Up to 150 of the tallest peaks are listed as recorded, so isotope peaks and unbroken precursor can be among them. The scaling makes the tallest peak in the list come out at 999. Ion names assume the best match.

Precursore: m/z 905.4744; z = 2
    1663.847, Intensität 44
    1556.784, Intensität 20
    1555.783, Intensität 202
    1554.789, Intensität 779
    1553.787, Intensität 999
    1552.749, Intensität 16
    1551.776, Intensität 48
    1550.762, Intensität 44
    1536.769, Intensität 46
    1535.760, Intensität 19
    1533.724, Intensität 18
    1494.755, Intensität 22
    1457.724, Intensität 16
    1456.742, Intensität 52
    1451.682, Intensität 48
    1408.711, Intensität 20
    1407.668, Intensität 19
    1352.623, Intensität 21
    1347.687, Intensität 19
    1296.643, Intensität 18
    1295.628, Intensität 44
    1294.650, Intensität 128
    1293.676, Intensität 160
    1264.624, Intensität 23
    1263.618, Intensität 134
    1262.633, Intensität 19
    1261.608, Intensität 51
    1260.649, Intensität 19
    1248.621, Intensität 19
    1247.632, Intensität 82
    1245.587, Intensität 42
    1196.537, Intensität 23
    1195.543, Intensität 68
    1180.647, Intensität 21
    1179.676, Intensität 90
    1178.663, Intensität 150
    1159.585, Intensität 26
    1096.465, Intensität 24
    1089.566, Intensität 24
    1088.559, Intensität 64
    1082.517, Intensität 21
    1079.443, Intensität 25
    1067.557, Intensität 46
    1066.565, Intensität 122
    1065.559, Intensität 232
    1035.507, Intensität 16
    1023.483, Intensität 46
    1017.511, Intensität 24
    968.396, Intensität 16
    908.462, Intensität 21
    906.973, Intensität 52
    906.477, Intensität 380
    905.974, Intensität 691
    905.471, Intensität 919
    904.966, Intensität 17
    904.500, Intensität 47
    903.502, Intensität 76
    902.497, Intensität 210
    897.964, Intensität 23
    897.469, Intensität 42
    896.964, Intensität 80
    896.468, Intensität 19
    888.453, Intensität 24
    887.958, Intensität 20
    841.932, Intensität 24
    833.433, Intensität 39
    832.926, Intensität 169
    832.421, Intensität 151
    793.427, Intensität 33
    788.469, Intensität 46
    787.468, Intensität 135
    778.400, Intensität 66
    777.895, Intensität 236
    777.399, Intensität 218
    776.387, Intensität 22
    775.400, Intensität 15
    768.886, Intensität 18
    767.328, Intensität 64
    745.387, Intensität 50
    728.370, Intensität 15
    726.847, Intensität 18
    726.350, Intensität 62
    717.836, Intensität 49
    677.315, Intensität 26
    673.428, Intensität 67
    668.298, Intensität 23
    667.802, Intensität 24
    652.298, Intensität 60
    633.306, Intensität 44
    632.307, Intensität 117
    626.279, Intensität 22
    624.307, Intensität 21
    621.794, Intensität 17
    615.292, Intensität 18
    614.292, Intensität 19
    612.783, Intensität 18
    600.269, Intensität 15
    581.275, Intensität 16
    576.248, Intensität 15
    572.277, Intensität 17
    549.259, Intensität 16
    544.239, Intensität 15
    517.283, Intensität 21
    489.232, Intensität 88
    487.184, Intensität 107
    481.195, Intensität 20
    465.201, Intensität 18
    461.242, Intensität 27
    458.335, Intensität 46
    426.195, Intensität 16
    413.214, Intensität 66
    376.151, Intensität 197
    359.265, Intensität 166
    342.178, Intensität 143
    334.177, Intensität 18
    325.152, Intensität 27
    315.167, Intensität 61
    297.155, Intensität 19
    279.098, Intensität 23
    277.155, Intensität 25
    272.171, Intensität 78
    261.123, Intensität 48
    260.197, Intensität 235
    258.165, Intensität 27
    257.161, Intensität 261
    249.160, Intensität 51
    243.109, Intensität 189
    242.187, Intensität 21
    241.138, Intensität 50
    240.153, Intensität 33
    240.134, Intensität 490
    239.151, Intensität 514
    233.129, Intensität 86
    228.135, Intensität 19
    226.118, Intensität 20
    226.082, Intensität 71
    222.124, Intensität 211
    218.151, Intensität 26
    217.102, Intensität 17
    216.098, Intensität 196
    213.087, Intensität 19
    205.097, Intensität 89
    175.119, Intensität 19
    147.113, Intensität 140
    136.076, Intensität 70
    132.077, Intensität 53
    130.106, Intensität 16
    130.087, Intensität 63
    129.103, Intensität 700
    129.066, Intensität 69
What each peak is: y1 +K 147.113; y2 +L 260.197; y3 +V 359.265; y4 +V 458.335; y6 +SQ 673.428; y7 +N 787.468; y8 +D 902.497; y9 +Y 1065.559; y10 +L 1178.663; y11 +D 1293.676; y12 +Y 1456.742; y13 +P 1553.787; y13 2+ 777.399; b2 +KQ 257.161; b4 +PY 517.283; b5 +D 632.307; b6 +L 745.387; b7 +Y 908.462; b8 +D 1023.483; b10 2+ +NS 612.783; b11 +Q 1352.623; b12 +V 1451.682; b12 2+ 726.350; b13 +V 1550.762; b14 +L 1663.847; b14 2+ 832.421; y1-H2O 129.103; y1-NH3 130.087; y2-H2O 242.187; y13-H2O 1535.760; y13-NH3 1536.769; y13-NH3 2+ 768.886; y14-NH3 2+ 832.926; b2-H2O 239.151; b2-NH3 240.134; b5-H2O 614.292; b6-NH3 728.370; b11-H2O 2+ 667.802; b12-NH3 2+ 717.836; b13-NH3 1533.724; precursor-H2O 2+ 896.468; precursor-NH3 2+ 896.964; precursor 2+ 905.471; SQ internal 216.098; QP internal 226.118; QV internal 228.135; PY-CO internal 233.129; LY-CO internal 249.160; PY internal 261.123; LY internal 277.155; YD internal 279.098; SQV-H2O internal 297.155; SQV internal 315.167; PYD internal 376.151; PYDLY internal 652.298; PYDLYD internal 767.328; immonium Y 136.076; y1-H2O 13C 130.106; SQ internal 13C 217.102; b2-H2O 13C 240.153; b2-NH3 13C 241.138; b2 13C 258.165; b5 13C 633.306; b11-H2O 2+ 13C 668.298; b12 2+ 13C 726.847; y13 2+ 13C 777.895; y13 2+ 13C2 778.400; y7 13C 788.469; y14-NH3 2+ 13C 833.433; precursor-NH3 2+ 13C 897.469; precursor-NH3 2+ 13C2 897.964; y8 13C 903.502; y8 13C2 904.500; precursor 2+ 13C 905.974; precursor 2+ 13C2 906.477; precursor 2+ 13C3 906.973; y9 13C 1066.565; y10 13C 1179.676; b13 13C 1551.776; y13 13C 1554.789; y13 13C2 1555.783; y13 13C3 1556.784
Ranked matches:
1) KQPYDLYDNSQVVLK - 99%
Mods: none | Intensity explained: 80% | Bond coverage: 13 of 14 | Protein: Cytoplasmic tyrosine-protein kinase BMX (BMX, P51813) | Position in protein: 610-624 | Precursor neutral mass: 1808.934 Da | Stretches of unproven order: K1-Q2

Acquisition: The sample was obtained from Homo sapiens. Precursor fragmentation: HCD.